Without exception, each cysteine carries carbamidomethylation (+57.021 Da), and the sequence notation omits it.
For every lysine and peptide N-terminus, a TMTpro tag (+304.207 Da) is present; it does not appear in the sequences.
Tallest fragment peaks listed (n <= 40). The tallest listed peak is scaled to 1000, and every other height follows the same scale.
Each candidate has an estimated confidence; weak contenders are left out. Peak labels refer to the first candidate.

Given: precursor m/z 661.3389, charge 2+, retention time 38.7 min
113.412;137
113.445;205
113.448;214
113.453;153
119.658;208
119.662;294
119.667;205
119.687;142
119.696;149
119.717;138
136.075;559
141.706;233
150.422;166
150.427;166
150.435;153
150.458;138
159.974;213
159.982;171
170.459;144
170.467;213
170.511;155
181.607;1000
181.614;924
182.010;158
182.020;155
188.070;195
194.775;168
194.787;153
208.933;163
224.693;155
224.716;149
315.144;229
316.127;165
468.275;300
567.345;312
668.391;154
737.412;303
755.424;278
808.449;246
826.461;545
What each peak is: 468.275: b1 +Y; 567.345: b2 +V; 668.391: b3 +T; 755.424: b4 +S; 826.461: b5 +A; 315.144: y2-18; 316.127: y2-17; 737.412: b4-18; 808.449: b5-18; 136.075: imm. Y
ID: YVTSAYQW 98%
Modifications: only the fixed ones; Calculated mass: 1320.6675 Da; Mass error: -3.2 ppm; Explained intensity: 31%; Cleavages seen: 5 of 7; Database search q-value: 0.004; Taxon: Homo sapiens; Precursor neutral mass: 1320.663 Da

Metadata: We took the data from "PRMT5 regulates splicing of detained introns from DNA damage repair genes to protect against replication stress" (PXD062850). Origin (species): Homo sapiens. Conditions of this sample: material: Merkel cell carcinoma cells. Protease used: trypsin. The instrument in this experiment was Orbitrap Eclipse; ions were fragmented by HCD.